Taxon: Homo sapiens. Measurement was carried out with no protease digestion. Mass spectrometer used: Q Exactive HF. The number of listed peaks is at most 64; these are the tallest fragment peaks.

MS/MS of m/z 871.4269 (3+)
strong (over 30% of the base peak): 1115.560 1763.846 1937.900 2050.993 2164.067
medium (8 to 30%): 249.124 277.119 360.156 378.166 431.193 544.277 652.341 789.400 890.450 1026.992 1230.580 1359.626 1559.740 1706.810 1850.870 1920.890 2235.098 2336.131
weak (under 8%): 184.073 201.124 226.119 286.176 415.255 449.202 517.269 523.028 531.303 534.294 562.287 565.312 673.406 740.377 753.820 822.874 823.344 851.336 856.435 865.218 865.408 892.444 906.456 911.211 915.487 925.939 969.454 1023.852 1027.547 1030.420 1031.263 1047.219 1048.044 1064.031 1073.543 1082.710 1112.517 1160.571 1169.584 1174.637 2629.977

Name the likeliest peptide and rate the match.
FETALLSSGFSLEDPQTHSNRIY
Confidence: very high, 99%

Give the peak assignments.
[(565.312, "y4"), (652.341, "y5 +S"), (789.400, "y6 +H"), (890.450, "y7 +T"), (1115.560, "y9 +PQ"), (1230.580, "y10 +D"), (1359.626, "y11 +E"), (1559.740, "y13 +SL"), (1706.810, "y14 +F"), (1763.846, "y15 +G"), (1850.870, "y16 +S"), (925.939, "y16^2"), (1937.900, "y17 +S"), (969.454, "y17^2"), (2050.993, "y18 +L"), (2164.067, "y19 +L"), (2235.098, "y20 +A"), (2336.131, "y21 +T"), (277.119, "b2 +FE"), (378.166, "b3 +T"), (449.202, "b4 +A"), (562.287, "b5 +L"), (906.456, "b9"), (1920.890, "y17-NH3"), (1073.543, "y19-H2O^2"), (360.156, "b3-H2O"), (431.193, "b4-H2O"), (544.277, "b5-H2O"), (249.124, "a2"), (534.294, "a5"), (201.124, "internal LS"), (226.119, "internal PQ"), (286.176, "internal TAL")]

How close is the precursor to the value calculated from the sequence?
Calc. m/z 871.4258, error +1.3 ppm.

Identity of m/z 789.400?
The peak at m/z 789.400 belongs to y6, i.e. the last 6 residues (HSNRIY), charge 1+.

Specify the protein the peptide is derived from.
Heat shock protein HSP 90-beta (HSP90AB1, P08238), residues 659 to 681.

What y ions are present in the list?
y4, y5, y6, y7, y9, y10, y11, y13, y14, y15, y16, y17, y18, y19, y20 and y21.